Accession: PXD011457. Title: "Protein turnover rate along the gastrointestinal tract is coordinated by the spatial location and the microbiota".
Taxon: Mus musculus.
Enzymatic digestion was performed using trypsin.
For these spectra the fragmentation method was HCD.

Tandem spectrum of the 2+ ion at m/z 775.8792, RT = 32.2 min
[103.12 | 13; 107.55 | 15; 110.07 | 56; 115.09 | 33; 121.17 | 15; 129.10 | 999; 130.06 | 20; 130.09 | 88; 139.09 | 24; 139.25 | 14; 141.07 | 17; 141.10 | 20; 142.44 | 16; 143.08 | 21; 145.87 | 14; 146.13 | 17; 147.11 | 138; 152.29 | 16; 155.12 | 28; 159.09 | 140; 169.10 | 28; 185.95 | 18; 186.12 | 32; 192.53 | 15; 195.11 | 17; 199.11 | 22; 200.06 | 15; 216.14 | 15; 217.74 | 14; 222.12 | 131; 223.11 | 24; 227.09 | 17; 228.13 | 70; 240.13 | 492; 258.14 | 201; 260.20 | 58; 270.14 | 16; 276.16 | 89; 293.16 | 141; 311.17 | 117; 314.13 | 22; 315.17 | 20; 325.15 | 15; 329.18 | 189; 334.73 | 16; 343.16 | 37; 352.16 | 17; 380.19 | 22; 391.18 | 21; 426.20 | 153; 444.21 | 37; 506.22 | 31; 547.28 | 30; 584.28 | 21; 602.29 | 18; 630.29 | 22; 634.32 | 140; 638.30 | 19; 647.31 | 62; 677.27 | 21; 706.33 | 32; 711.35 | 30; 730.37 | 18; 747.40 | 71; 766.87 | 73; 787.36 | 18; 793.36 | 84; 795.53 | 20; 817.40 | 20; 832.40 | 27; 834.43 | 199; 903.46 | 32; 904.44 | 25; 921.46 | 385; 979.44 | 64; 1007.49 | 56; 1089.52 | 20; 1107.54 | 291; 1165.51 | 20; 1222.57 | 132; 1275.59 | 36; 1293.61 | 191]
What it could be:
- EKADWSSLSRDEK (99%)
Modifications: none
Calculated mass: 1549.7372 Da
Mass error: +4.3 ppm
Cleavages seen: 12 of 12
Taxon: Mus musculus
Neutral mass: 1549.744 Da
Peak annotations: y(1)-H2O (129.10); y(1)-NH3 (130.09); y(1) (147.11); imm W (159.09); b(2)-H2O (240.13); b(2) (258.14); y(2) (276.16); b(3)-H2O (311.17); KAD internal (315.17); b(3) (329.18); y(3) (391.18); b(4)-H2O (426.20); b(4) (444.21); y(4) (547.28); a(5) (602.29); b(5) (630.29); y(5) (634.32); b(11) 2+ (638.30); y(11) 2+ (647.31); y(12) 2+ (711.35); y(6)-NH3 (730.37); y(6) (747.40); precursor-H2O 2+ (766.87); y(7)-NH3 (817.40); y(7) (834.43); y(8)-H2O (903.46); y(8)-NH3 (904.44); y(8) (921.46); y(9)-H2O (1089.52); y(9) (1107.54); y(10) (1222.57); b(11) (1275.59); y(11) (1293.61)